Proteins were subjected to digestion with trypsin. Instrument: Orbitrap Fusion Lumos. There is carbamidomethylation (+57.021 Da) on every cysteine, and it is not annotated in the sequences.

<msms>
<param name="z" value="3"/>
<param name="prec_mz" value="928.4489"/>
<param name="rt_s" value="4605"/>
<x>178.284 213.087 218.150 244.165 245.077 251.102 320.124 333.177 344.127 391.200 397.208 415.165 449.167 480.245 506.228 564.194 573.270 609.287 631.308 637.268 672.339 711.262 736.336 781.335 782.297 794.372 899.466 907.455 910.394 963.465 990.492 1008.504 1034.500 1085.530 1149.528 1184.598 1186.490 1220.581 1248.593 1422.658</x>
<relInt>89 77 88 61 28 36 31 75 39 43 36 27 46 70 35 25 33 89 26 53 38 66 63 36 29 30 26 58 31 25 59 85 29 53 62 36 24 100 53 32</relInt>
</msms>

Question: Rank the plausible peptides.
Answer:
  YPLADYALTPDMAIVDANLVMDM[+15.9949]PK (confident, 98%)

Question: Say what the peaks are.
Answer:
y2	244.165
y3	391.200
y4	506.228
y5	637.268
y6	736.336
y8	963.465
y9	1034.500
y10	1149.528
y11	1248.593
b7	794.372
b8	907.455
b9	1008.504
b11	1220.581
b13	1422.658
y5-64	573.270
y8-64	899.466
y10-64	1085.530
y11-64	1184.598
y12-18^2+	672.339
b9-18	990.492
int(PD)	213.087
int(PDM)	344.127
int(PLAD)	397.208
int(PDMA)	415.165
int(PLADYA)	631.308

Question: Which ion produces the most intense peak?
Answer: m/z 1220.581 is b11: the first 11 residues (YPLADYALTPD), charge 1+.

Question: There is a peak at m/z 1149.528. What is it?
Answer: The ion y10 gives the peak at m/z 1149.528; it corresponds to the last 10 residues (DANLVMDMPK), charge 1+.